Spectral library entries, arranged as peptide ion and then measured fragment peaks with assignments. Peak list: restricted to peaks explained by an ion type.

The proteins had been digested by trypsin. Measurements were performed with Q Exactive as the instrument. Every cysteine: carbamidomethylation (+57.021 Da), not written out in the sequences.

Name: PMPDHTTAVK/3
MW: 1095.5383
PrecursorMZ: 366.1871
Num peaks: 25
84.081 100 immonium K-NH3
104.053 16 immonium M
110.072 47 immonium H
129.102 62 y1-H2O
130.086 56 y1-NH3
147.113 48 y1
185.092 12 internal PD-CO
201.106 71 a2
213.087 8 internal PD
229.101 17 b2
246.181 11 y2
253.094 6 internal DH
317.218 9 y3
350.146 9 internal PDH
386.204 6 y7^2+
411.200 6 internal HTTA
418.265 12 y4
519.314 18 y5
623.279 22 internal PDHTTA
638.363 14 y6-H2O
656.376 24 y6
753.394 6 y7-H2O
771.402 14 y7
850.443 15 y8-H2O
868.450 24 y8
Posterior probability: 0.99

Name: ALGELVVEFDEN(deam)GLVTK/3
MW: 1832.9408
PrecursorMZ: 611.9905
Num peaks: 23
147.113 23 y1
157.134 62 a2
185.128 33 b2
187.071 20 internal GE
201.123 17 internal VT
229.119 30 internal VE
245.077 18 internal DE
248.161 68 y2
263.103 18 internal FD
286.140 17 internal N(deam)GL
300.156 90 internal LGE
347.229 39 y3
371.192 38 b4
399.224 21 internal GELV
484.278 32 b5
517.335 51 y5
555.352 24 a6
583.344 48 b6
632.362 93 y6
743.395 33 y7-H2O
761.406 66 y7
876.432 100 y8
1023.500 54 y9
Posterior probability: 0.98